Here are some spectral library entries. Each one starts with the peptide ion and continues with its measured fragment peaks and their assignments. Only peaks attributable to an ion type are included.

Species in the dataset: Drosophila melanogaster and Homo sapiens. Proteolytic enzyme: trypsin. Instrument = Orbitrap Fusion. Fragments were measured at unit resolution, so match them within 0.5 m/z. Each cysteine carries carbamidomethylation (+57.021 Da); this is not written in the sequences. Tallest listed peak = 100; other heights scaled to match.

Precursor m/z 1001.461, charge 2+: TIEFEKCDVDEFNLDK
(120.06 57.9%)[imm(F)]  (129.03 79.0%)[y1-H2O]  (147.08 40.0%)[y1]  (187.09 100.0%)[a2]  (215.03 64.2%)[b2]  (262.06 32.6%)[y2]  (344.18 60.6%)[b3]  (375.07 51.7%)[y3]
(489.23 51.9%)[y4]  (491.07 34.9%)[b4]  (628.14 34.2%)[y10++]  (636.15 47.8%)[y5]  (880.21 56.1%)[y7]  (890.23 35.9%)[b7-H2O]  (894.58 97.9%)[y14++]  (979.33 69.3%)[y8]
(992.43 40.1%)[p-H2O++]  (995.37 35.8%)[a8]  (1023.24 61.2%)[b8]  (1254.42 46.7%)[y10]
Estimated confidence: 99%

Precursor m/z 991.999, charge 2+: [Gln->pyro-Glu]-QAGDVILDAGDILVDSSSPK
(129.06 16.7%)[y1-H2O]  (147.08 22.0%)[y1]  (227.05 23.4%)[y2-NH3]  (244.01 31.5%)[y2]  (355.07 68.2%)[b4]  (426.23 63.6%)[a5]  (454.06 100.0%)[b5]  (505.27 22.3%)[y5]
(567.17 60.5%)[b6]  (620.35 29.8%)[y6]  (662.14 19.7%)[b7-H2O]  (680.20 16.6%)[b7]  (719.42 20.4%)[y7]  (945.32 18.7%)[y9]  (1117.37 35.4%)[y11]  (1118.39 27.9%)[y11 iso1]
Estimated confidence: 99%

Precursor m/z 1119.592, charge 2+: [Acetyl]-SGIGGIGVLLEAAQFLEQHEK
(272.08 13.3%)[a3]  (281.93 13.4%)[b3-H2O]  (300.05 37.9%)[b3]  (339.00 8.7%)[b4-H2O]  (357.05 36.3%)[b4]  (396.08 13.1%)[b5-H2O or y3-NH3]  (413.20 24.9%)[y3]  (414.11 100.0%)[b5]
(415.10 11.0%)[b5 iso1]  (499.13 24.0%)[a6]  (523.15 8.9%)[y4-H2O]  (524.01 10.2%)[y4-NH3]  (527.13 39.7%)[b6]  (541.13 10.3%)[y4]  (584.09 72.1%)[b7]  (585.06 28.2%)[b7 iso1]
(670.03 28.4%)[y5]  (671.07 8.9%)[y5 iso1]  (683.18 47.0%)[b8]  (684.20 27.1%)[b8 iso1]  (778.38 12.0%)[y13++ or b9-H2O]  (783.17 24.6%)[y6]  (784.24 9.0%)[y6 iso1]  (796.26 15.4%)[b9]
(856.46 7.7%)[y15++]  (909.38 6.6%)[b10]  (913.10 17.4%)[y16++]  (970.18 18.1%)[y18++]  (1038.58 6.6%)[b11]  (1041.34 8.9%)[y8-NH3]  (1058.28 17.2%)[y8]  (1059.13 10.3%)[y8 iso1]
(1109.45 7.2%)[b12]  (1110.49 12.5%)[p-H2O++]  (1129.34 24.1%)[y9]  (1130.36 19.7%)[y9 iso1]  (1200.40 11.9%)[y10]  (1201.49 10.4%)[y10 iso1]  (1329.46 6.7%)[y11]  (1555.54 8.8%)[y13]
(1556.61 10.6%)[y13 iso1]
Estimated confidence: 99%

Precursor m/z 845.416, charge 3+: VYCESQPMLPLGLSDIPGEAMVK
(147.08 11.1%)[y1]  (263.09 6.2%)[b2]  (366.26 11.9%)[y7++]  (377.14 10.1%)[y3]  (423.10 10.2%)[b3]  (448.17 10.6%)[y4]  (552.17 10.4%)[b4]  (603.20 6.6%)[b10++]
(713.91 34.5%)[y14++]  (731.29 100.0%)[y7]  (732.25 36.3%)[y7 iso1]  (749.19 8.2%)[b6-H2O]  (767.16 25.7%)[b6]  (768.12 9.2%)[b6 iso1]  (884.56 6.2%)[y17++]  (959.32 16.4%)[y9]
(960.29 7.3%)[y9 iso1]  (995.25 8.0%)[b8]  (1046.33 29.7%)[y10]  (1047.32 17.1%)[y10 iso1]  (1108.30 12.6%)[b9]  (1109.27 8.1%)[b9 iso1]  (1216.45 14.8%)[y12]  (1217.42 8.0%)[y12 iso1]
Estimated confidence: 99%